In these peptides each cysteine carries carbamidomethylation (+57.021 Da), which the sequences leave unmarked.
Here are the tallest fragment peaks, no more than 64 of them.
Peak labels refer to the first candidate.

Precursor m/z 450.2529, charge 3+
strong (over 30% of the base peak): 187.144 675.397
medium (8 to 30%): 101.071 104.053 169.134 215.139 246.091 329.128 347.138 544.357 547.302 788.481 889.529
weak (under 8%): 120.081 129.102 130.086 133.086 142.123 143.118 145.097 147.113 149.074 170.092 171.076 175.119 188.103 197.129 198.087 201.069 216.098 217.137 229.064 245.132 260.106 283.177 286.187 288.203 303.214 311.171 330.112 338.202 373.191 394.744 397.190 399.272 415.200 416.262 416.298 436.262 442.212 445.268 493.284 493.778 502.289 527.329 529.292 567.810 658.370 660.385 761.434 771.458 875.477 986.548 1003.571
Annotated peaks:
147.113	y1+
303.214	y2+
416.298	y3+
544.357	y4+
675.397	y5+
338.202	y5++
788.481	y6+
394.744	y6++
889.529	y7+
445.268	y7++
1003.571	y8+
502.289	y8++
567.810	y9++
215.139	b2+
129.102	y1-H2O+
130.086	y1-NH3+
286.187	y2-NH3+
399.272	y3-NH3+
527.329	y4-NH3+
658.370	y5-NH3+
771.458	y6-NH3+
436.262	y7-H2O++
986.548	y8-NH3+
493.284	y8-H2O++
493.778	y8-NH3++
197.129	b2-H2O+
442.212	b4-H2O+
187.144	a2+
188.103	int NT-CO
198.087	int NT-H2O
216.098	int NT
217.137	int LM-CO
245.132	int LM
246.091	int MN
260.106	int MQ
329.128	int MNT-H2O
347.138	int MNT
373.191	int IMQ
529.292	int MQLR
101.071	Q immonium
104.053	M immonium
Peptide call: TLMNTIMQLRK, 0.99
Mods: none
Elemental formula: C57H105N17O16S2
Calculated monoisotopic mass: 1347.7367 Da
Measured neutral mass: 1347.737 Da
Residues the ladder does not order: T1-L2

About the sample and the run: Organism of origin: Mus musculus. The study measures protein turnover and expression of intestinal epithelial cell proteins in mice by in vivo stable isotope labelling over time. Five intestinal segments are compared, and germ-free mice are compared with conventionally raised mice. Conditions of this sample: fraction: SAX fraction pH 11. The protease used was trypsin. Method used for fragmentation: HCD.